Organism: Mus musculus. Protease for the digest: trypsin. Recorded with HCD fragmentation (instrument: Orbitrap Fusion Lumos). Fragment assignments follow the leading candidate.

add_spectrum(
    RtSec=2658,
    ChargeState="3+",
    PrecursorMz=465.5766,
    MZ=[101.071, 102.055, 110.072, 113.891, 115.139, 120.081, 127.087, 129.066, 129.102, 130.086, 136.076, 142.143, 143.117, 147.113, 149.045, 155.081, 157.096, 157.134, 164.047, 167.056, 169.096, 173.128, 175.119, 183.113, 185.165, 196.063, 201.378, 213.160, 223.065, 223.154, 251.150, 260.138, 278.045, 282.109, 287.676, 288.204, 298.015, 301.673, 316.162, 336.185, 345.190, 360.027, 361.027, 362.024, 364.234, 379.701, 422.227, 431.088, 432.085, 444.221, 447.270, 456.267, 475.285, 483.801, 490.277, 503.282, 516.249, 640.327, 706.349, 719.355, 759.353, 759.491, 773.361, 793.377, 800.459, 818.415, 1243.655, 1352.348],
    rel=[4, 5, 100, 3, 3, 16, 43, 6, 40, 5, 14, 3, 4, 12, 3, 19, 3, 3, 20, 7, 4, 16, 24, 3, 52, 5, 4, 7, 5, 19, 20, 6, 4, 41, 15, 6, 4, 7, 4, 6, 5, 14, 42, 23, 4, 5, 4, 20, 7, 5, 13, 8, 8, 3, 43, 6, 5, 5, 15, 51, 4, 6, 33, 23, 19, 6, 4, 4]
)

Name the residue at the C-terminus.
That is arginine (R).

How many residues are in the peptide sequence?
Length: 12 residues.

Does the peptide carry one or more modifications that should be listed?
No, none.

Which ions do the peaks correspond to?
175.12  y1 +R
490.28  y4 +PAF
706.35  y6 +SE
793.38  y7 +S
516.25  y9^2 +TH
251.15  b2 +HL
364.23  b3 +L
301.67  b5^2 +TH
345.19  b6^2 +S
447.27  b4-H2O
336.19  b6-H2O^2
379.70  b7-H2O^2
444.22  b8-H2O^2
223.15  a2
316.16  PAF internal
102.06  imm. E
110.07  imm. H
120.08  imm. F

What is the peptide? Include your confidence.
- HLLTHSSEPAFR (99%)

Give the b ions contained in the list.
b2, b3, b5 and b6.

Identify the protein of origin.
Zinc finger and SCAN domain-containing protein 10 (Zscan10, Q3URR7), residues 424 to 435.

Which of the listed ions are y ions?
y1, y4, y6, y7 and y9.